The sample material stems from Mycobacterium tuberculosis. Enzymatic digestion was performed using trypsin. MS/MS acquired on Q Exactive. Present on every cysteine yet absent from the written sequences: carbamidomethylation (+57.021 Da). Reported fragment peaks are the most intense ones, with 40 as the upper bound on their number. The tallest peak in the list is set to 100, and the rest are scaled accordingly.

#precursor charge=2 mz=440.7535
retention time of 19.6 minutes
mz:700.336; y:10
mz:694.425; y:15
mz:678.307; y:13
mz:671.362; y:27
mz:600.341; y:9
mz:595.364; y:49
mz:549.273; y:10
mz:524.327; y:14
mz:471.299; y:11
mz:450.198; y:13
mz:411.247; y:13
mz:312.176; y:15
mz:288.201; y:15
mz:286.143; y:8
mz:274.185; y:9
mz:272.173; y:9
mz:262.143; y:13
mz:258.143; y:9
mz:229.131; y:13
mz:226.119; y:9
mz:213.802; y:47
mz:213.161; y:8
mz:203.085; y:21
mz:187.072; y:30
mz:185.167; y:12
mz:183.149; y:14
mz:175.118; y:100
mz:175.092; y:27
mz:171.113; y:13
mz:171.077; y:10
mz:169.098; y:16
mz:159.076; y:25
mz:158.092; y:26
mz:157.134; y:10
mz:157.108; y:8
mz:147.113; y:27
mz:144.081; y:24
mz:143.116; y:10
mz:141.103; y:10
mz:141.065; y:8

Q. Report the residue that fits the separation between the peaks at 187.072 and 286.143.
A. The separation is 99.071, consistent with valine (V) at residue mass 99.068.

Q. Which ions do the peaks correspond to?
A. 175.118 [y1], 312.176 [y2], 411.247 [y3], 524.327 [y4], 595.364 [y5], 694.425 [y6], 187.072 [b2], 286.143 [b3], 157.108 [y1-H2O], 158.092 [y1-NH3], 159.076 [a2], 258.143 [a3], 143.116 [internal AV-CO], 171.113 [internal AV], 213.161 [internal LV]

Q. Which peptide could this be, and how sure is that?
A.
1) DAVALVHR	near certain